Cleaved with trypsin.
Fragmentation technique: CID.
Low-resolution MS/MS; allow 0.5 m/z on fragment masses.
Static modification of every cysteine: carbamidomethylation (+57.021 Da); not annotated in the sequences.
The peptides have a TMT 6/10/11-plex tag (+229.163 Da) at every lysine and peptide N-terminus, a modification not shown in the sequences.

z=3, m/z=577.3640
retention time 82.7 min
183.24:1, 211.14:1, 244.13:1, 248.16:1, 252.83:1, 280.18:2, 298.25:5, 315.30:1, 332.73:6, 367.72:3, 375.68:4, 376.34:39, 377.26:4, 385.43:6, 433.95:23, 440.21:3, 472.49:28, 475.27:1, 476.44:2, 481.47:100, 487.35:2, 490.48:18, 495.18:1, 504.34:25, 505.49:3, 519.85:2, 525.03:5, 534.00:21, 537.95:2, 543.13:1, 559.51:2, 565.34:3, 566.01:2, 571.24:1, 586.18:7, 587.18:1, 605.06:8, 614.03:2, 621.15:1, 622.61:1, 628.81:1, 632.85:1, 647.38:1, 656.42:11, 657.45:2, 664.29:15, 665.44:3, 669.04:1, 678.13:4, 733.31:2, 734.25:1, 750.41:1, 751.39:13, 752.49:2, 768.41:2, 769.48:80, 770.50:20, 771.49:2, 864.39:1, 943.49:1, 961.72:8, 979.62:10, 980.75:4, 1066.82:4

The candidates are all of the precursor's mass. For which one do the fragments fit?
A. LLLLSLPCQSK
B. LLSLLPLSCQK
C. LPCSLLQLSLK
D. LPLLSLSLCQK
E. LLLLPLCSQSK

(B)
The b and y ion matches total 7 for A, 15 for B, 3 for C, 8 for D and 4 for E.

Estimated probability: 99%
Fragment assignments: 376.34 -> y_1; 504.34 -> y_2; 664.29 -> y_3; 332.73 -> y_3++; 751.39 -> y_4; 481.47 -> y_6++; 537.95 -> y_7++; 656.42 -> b_4; 769.48 -> b_5; 385.43 -> b_5++; 433.95 -> b_6++; 979.62 -> b_7; 490.48 -> b_7++; 1066.82 -> b_8; 534.00 -> b_8++; 614.03 -> b_9++; 678.13 -> b_10++; 487.35 -> y_2-NH3; 472.49 -> y_6-H2O++; 525.03 -> b_8-H2O++; 605.06 -> b_9-H2O++; 377.26 -> y_1 13C; 505.49 -> y_2 13C; 657.45 -> b_4 13C; 665.44 -> y_3 13C; 752.49 -> y_4 13C; 770.50 -> b_5 13C; 980.75 -> b_7 13C